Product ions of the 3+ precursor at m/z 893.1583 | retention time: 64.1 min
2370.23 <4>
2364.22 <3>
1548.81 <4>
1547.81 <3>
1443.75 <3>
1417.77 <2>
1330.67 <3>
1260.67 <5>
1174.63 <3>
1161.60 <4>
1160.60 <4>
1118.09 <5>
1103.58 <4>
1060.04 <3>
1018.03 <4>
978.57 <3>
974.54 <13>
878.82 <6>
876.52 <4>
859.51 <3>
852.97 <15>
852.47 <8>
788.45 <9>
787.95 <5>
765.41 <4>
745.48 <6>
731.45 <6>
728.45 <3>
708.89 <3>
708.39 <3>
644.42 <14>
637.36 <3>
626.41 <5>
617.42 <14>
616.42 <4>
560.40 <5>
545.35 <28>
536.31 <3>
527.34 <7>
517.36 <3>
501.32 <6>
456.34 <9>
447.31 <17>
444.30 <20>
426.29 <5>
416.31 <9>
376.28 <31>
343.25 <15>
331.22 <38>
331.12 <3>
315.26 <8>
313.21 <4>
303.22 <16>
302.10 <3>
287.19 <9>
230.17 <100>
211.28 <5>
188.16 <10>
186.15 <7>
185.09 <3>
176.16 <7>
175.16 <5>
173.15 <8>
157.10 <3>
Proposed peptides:
1. [+229.1629]-TITVSQDEGVRPSTTMQGLAK[+229.1629] (confidence 99%)
Modified residues: a TMT 6/10/11-plex tag on the N-terminus and a TMT 6/10/11-plex tag on K21 | Chemical formula: C108[13C]8H199N29[15N]2O38S | Monoisotopic mass: 2676.4522 Da | Mass error: +0.3 ppm | Share of listed intensity explained: 73% | Bonds covered: 16 of 20 | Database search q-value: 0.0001 | Observed mass: 2676.453 Da
Ions assigned: 230.17: whole tag | 331.22: b1 | 376.28: y1 | 545.35: b3 | 444.30: b2 | 447.31: y2 | 303.22: a1 | 852.97: y14^2 isotope | 644.42: b4 | 617.42: y4 | 974.54: b7 | 416.31: a2 | 788.45: y13^2 isotope | 852.47: y14^2 | 527.34: b3-H2O | 745.48: y5 | 731.45: b5 | 626.41: b4-H2O | 560.40: y3 | 787.95: y13^2 | 426.29: b2-H2O | 1161.60: b9 isotope | 1103.58: b8 | 616.42: a4 | 1160.60: b9 | 876.52: y6 | 517.36: a3 | 157.10: internal-GV | 708.89: b11^2 isotope | 728.45: y5-NH3 | 331.12: internal-SQD | 185.09: internal-PS | 708.39: b11^2 | 859.51: b6 | 302.10: internal-DEG

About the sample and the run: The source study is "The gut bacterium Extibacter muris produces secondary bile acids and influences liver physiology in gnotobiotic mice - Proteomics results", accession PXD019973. Sample: Mus musculus. Digestion of the proteins employed trypsin. The measurements were made on Q Exactive HF.